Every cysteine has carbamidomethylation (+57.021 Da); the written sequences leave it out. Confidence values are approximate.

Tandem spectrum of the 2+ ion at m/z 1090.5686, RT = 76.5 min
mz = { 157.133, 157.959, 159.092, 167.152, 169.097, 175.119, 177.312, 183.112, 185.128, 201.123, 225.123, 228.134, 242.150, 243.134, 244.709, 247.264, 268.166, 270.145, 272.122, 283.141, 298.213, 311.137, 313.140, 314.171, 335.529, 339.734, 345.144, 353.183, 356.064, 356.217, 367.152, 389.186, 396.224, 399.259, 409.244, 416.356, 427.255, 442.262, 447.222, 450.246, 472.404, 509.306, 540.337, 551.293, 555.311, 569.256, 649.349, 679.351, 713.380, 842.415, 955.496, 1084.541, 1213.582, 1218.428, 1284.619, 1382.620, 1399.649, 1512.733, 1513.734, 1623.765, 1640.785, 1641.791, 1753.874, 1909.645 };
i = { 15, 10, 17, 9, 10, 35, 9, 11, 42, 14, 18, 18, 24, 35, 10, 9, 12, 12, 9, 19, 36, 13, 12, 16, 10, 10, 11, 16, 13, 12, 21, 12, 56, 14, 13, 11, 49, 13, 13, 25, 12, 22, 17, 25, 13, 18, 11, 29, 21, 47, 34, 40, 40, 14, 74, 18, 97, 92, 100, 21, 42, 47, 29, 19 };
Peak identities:
1513.734 y12 13C
1399.649 y11
1512.733 y12
1284.619 y10
427.255 b4
1641.791 y13 13C
842.415 y6
1640.785 y13
185.128 b2
1084.541 y8
1213.582 y9
298.213 b3
175.119 y1
243.134 internal LE
955.496 y7
679.351 y5
1753.874 y14
551.293 y4
450.246 y3
242.150 internal LQ
1623.765 y13-NH3
1382.620 y11-NH3
225.123 internal LE-H2O
540.337 b5
157.133 a2
399.259 a4
409.244 b4-H2O
356.217 internal LLE
Sequence: ALLELQLDAEELYQTFQR [99%]
Molecular formula: C98H154N24O32
Error: +3.0 ppm
Matched intensity: 67%
From protein: Eukaryotic translation elongation factor 2 (eEF2, P13060)
Residues the ladder does not order: A1-L2, F16-Q17

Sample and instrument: The material is from Drosophila melanogaster. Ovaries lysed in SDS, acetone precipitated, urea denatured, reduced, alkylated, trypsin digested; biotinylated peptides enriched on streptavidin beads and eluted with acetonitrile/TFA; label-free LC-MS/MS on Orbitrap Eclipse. Sample details: material: ovary; genotype: transgenic Zucchini-TurboID; treatment: bait: Zucchini-TurboID; extract: streptavidin-enriched biotinylated peptides. Digested with trypsin. Precursors were fragmented using HCD; instrument: Orbitrap Eclipse.